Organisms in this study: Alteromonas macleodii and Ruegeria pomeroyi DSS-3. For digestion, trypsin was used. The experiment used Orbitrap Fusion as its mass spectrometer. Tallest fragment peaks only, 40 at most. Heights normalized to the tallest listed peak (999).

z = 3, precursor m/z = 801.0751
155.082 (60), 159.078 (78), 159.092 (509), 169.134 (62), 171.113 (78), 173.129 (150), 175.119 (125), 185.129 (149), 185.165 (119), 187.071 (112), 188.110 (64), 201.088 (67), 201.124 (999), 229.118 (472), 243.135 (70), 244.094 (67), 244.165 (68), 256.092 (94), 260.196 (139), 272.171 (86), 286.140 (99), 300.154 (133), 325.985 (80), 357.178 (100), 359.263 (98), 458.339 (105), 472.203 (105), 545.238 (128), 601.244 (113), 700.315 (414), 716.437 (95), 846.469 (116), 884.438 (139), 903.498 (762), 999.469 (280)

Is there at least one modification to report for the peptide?
No, none.

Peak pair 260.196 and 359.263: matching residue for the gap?
Observed difference: 99.067. Matching residue: valine (V). Residue mass: 99.068.

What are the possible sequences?
DIGDAEVLADIADSIGMDAAVVLK
Confidence: 99%

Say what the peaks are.
a2 (201.12), y9 (903.50), b2 (229.12), b7 (700.32), b10 (999.47), internal-LA (185.13), b9 (884.44), y2 (260.20), internal-AEV (300.15), y8 (846.47), b6 (601.24), internal-DA (187.07), y4 (458.34), b5 (472.20), internal-IGDA (357.18), b3 (286.14), y3 (359.26), internal-IG (171.11), internal-DA-CO (159.08), internal-AE (201.09), internal-GDA (244.09)